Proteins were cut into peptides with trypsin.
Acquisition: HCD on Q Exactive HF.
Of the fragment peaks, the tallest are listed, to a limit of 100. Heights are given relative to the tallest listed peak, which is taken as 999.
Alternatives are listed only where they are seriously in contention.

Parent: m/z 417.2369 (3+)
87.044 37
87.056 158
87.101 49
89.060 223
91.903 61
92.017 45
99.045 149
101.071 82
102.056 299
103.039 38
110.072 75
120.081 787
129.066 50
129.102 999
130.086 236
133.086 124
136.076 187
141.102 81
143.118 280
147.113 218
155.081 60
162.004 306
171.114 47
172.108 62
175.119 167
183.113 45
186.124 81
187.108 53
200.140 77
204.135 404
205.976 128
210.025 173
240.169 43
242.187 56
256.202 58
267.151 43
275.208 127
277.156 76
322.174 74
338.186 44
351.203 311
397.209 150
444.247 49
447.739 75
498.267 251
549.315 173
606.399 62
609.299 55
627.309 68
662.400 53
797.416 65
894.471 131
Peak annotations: {"147.113": "y1 +K", "204.135": "y2 +G", "351.203": "y3 +F", "498.267": "y4 +F", "627.309": "y5 +E", "797.416": "y7 +GL", "894.471": "y8 +P", "447.739": "y8++", "129.102": "y1-H2O", "130.086": "y1-NH3", "186.124": "y2-H2O", "187.108": "y2-NH3", "609.299": "y5-H2O", "87.056": "a1", "200.140": "a2", "397.209": "internal PGLE", "102.056": "imm E", "120.081": "imm F"}
What it could be: {"NLKPGLEFFGK": "99%"}
PTMs: none
Theoretical neutral mass: 1248.6867 Da
Mass error: +1.8 ppm
Matched intensity: 57%
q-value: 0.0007
Precursor neutral mass: 1248.689 Da
Residues the ladder does not order: N1-K3, G5-L6